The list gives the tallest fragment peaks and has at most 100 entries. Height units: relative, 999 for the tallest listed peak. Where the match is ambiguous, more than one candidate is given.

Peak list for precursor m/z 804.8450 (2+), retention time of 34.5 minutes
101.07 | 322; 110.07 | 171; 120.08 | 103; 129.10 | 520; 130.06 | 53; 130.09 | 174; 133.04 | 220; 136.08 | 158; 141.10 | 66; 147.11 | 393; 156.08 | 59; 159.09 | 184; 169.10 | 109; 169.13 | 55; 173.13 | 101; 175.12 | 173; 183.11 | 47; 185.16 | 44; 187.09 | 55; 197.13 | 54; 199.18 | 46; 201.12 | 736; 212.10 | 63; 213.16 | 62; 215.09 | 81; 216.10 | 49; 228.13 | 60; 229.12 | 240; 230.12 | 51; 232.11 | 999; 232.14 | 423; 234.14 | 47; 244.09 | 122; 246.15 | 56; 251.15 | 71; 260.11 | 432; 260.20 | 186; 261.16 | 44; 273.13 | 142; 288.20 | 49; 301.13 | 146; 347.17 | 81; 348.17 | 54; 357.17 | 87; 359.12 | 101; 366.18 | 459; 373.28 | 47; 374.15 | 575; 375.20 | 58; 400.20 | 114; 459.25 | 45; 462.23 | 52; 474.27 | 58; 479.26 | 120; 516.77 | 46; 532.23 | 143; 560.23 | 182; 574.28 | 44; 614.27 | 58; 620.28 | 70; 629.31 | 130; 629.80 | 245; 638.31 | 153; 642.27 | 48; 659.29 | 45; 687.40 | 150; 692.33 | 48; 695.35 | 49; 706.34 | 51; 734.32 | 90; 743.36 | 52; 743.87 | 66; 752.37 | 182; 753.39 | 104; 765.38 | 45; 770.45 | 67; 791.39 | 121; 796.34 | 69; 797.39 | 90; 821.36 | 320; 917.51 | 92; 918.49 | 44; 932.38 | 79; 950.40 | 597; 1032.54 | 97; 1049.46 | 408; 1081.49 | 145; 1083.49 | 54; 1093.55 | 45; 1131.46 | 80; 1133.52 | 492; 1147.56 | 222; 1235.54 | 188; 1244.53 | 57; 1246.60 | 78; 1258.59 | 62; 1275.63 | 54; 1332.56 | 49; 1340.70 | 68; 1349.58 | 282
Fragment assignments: y(1) 175.12, y(2) 232.14, y(3) 347.17, y(5) 620.28, y(6) 734.32, y(7) 821.36, y(8) 950.40, y(9) 1049.46, y(10) 1235.54, y(11) 1349.58, b(2) 260.11, b(3) 374.15, b(4) 560.23, b(5) 659.29, y(8)-H2O 932.38, y(11)-NH3 1332.56, b(5)-NH3 642.27, a(1) 133.04, a(2) 232.11, a(4) 532.23, internal VNW 400.20, imm(W) 159.09
Candidate sequences:
1) C(cam)VNWVESNSWDGR, confident
Mods: carbamidomethylation on C1
Elemental formula: C68H97N21O23S
Precursor mass error: -2.0 ppm
Backbone bonds with an ion: 10 of 12
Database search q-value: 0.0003
Precursor neutral mass: 1607.675 Da
Peptide ends: one end was not made by the enzyme

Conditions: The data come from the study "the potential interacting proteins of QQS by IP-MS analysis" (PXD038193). Species: Arabidopsis thaliana. Experimental condition: material: anthers; time: flower stage 12-15; genotype: wild type; extract: anti-FLAG immunoprecipitation. Enzymatic digestion was performed using trypsin. The fragmentation method was HCD, and the measurements were made on LTQ.